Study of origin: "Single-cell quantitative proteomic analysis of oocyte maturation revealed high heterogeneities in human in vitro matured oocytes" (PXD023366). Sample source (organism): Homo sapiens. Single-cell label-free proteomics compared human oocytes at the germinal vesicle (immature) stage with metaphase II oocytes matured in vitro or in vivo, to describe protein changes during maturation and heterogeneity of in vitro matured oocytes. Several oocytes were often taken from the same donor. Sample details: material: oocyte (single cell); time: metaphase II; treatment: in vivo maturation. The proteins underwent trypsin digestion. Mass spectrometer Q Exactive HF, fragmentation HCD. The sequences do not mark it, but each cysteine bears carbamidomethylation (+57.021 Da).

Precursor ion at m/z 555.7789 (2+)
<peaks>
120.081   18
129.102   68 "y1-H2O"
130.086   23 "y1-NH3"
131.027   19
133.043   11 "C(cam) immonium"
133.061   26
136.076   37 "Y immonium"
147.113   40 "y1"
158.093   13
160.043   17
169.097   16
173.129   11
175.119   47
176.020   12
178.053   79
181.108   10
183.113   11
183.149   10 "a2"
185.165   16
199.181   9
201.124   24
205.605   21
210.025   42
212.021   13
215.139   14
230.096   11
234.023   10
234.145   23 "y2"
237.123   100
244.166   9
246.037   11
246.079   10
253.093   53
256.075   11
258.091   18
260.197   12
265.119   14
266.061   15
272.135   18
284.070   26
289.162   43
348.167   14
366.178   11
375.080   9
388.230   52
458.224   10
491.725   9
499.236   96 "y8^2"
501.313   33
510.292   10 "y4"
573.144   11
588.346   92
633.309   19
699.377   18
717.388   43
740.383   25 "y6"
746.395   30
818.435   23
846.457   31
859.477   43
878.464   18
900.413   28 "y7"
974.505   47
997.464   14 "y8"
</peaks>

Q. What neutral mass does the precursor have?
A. 1109.543 Da; that is (m/z − 1.00728) times 2.

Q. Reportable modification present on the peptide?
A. No.

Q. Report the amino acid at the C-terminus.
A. Lysine, written K.

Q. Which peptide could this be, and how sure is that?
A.
1) LPCTEYLSK 99%

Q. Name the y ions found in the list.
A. y1, y2, y4, y6, y7 and y8.

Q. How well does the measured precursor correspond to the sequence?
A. Calculated m/z 555.7786 implies an error of +0.5 ppm.